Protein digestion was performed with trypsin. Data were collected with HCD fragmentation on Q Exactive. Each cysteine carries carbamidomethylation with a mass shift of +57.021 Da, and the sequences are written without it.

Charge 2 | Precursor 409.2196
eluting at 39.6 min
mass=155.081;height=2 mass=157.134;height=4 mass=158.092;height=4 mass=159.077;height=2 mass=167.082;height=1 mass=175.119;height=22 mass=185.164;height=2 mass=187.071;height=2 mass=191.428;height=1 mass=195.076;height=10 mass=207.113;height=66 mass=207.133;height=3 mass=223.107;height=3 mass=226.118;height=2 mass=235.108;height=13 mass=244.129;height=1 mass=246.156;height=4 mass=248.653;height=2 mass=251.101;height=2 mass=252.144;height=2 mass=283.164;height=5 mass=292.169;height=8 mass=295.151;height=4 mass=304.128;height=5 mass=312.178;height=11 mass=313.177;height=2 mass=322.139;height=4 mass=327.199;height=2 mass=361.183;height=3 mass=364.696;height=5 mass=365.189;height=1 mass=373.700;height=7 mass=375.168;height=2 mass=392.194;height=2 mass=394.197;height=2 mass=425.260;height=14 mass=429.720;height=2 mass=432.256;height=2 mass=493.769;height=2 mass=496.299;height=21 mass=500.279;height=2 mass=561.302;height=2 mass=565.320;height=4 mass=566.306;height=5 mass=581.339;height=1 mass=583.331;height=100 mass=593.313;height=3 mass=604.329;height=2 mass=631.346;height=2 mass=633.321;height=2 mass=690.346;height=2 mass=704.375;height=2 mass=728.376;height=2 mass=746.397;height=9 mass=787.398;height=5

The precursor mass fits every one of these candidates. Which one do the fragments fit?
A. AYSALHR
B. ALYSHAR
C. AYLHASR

Choose A, AYSALHR.

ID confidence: high, 99%
Matched peaks: {"158.09": "y1-17", "159.08": "internal SA", "175.12": "y1", "207.11": "a2", "223.11": "internal YS-28", "235.11": "b2", "248.65": "y4(2+)", "251.10": "internal YS", "283.16": "y5-18(2+)", "292.17": "y5(2+)", "295.15": "y2-17", "304.13": "b3-18", "312.18": "y2", "322.14": "b3", "364.70": "y6-18(2+)", "365.19": "y6-17(2+)", "373.70": "y6(2+)", "375.17": "b4-18", "425.26": "y3", "496.30": "y4", "565.32": "y5-18", "566.31": "y5-17", "583.33": "y5", "746.40": "y6"}